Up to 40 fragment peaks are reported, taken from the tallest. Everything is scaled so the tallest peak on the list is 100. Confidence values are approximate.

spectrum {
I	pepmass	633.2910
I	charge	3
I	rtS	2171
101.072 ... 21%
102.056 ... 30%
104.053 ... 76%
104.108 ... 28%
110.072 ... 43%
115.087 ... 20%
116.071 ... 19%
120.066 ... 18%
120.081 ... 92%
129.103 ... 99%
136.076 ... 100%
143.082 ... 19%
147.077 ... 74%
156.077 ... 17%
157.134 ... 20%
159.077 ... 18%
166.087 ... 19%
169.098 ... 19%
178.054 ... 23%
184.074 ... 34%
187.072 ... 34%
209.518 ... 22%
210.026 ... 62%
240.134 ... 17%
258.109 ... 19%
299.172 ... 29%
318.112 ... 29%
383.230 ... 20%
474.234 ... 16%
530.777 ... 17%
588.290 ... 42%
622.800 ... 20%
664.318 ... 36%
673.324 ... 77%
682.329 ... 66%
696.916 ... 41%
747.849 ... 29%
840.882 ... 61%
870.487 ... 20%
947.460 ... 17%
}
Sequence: KREFGEEALDSTMADAAG
Estimated probability: 90%
Close rivals: -
Mods: none
Elemental formula: C78H124N22O31S
Cleavages seen: 7 of 17
Observed mass: 1896.851 Da
Peak identities: {"Imm-E": 102.06, "Imm-M": 104.05, "internal-AA-CO": 115.09, "Imm-F": 120.08, "internal-AA": 143.08, "y2": 147.08, "internal-GE-CO": 159.08, "internal-GE": 187.07, "internal-ADA": 258.11, "internal-MAD": 318.11, "b8++": 474.23, "b9++": 530.78, "b10++": 588.29, "b11-H2O++": 622.80, "b12-H2O++": 673.32, "b12++": 682.33, "b13++": 747.85, "b15++": 840.88, "b8": 947.46}

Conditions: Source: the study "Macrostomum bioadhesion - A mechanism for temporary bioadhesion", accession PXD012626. Origin (species): Macrostomum lignano. The sample: strain: DV1; material: tail tissue; extract: deglycosylated. Enzymatic digestion was performed using Lys-N. Measured on Q Exactive (HCD).